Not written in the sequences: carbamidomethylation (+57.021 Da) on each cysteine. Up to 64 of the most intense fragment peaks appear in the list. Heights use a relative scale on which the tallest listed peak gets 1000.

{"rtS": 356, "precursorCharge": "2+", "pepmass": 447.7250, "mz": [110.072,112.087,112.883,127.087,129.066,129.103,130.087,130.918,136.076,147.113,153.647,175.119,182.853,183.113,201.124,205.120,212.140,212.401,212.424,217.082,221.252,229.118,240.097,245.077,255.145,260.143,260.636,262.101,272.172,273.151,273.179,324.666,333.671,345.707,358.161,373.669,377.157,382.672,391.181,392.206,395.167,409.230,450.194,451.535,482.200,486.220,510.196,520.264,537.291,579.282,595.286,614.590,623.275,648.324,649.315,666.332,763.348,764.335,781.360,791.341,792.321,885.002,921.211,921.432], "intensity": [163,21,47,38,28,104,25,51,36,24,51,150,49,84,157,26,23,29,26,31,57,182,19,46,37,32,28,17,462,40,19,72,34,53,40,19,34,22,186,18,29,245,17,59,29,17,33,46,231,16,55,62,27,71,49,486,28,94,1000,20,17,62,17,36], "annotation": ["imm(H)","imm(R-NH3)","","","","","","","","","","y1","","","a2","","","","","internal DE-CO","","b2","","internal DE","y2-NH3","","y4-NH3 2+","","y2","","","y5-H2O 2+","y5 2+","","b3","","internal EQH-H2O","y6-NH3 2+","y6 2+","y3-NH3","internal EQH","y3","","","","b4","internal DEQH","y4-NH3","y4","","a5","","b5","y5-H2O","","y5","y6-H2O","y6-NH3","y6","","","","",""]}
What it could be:
1) IDEQHPR, 0.99
Calculated monoisotopic mass: 893.4355 Da
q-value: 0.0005
Measured neutral mass: 893.435 Da
Peptide ends: one end was not made by the enzyme
Order not fixed by the main ion series: none

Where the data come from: Taxonomy: Saccharomyces cerevisiae. Conditions of this sample: material: affinity-purified protein complexes from cell lysate; medium: YPD rich medium; time: grown to OD600 1.0; extract: anti-FLAG or IgG bead affinity purification, on-bead trypsin digest. Proteins were proteolysed with trypsin. Acquired on Q Exactive HF with HCD.